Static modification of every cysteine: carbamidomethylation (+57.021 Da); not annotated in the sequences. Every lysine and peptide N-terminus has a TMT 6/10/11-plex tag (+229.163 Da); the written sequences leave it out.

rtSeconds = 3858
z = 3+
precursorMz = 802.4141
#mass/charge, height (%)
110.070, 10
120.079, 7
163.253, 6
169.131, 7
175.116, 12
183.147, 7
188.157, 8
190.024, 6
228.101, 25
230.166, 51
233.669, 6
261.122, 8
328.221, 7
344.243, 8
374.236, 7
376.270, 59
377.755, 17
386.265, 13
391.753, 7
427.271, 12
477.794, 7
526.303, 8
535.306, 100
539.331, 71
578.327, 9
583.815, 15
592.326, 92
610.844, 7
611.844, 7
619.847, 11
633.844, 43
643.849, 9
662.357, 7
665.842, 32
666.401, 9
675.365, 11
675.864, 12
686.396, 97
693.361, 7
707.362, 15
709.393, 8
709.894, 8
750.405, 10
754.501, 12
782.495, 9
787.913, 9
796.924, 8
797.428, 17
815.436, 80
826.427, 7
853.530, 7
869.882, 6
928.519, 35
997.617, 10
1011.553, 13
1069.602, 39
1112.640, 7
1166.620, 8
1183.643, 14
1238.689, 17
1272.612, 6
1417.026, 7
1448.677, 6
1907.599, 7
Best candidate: RPLSVATDNM(+15.99)M(+15.99)LEFYK
Estimated confidence: 0.99
Modifications: oxidation on M10 and oxidation on M11
Matched intensity: 69%
Cleavages seen: 12 of 15
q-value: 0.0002
Protein's organism: Mus musculus
Measured neutral mass: 2404.220 Da
Order not fixed by the main ion series: P2-V5
Explained peaks:
376.270 y1
539.331 y2
686.396 y3
815.436 y4
928.519 y5
386.265 b1
782.495 b5
391.753 b5++
853.530 b6
427.271 b6++
477.794 b7++
1069.602 b8
535.306 b8++
1183.643 b9
592.326 b9++
665.842 b10++
797.428 y4-H2O
1011.553 y6-CH4SO
666.401 b4-NH3
526.303 b8-H2O++
1166.620 b9-NH3
583.815 b9-NH3++
754.501 a5
261.122 internal M(+15.99)L
120.079 Imm-F
230.166 intact tag

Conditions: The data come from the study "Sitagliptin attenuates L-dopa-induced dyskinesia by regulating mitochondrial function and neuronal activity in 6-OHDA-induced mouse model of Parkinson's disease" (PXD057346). The sample comes from Mus musculus. Sample details: run type: fraction series; material: striatum; mixed conditions: vehicle + L-dopa and sitagliptin + L-dopa; fraction: fraction 11. Digested with trypsin. Instrument: Orbitrap Exploris 240; fragmentation: HCD.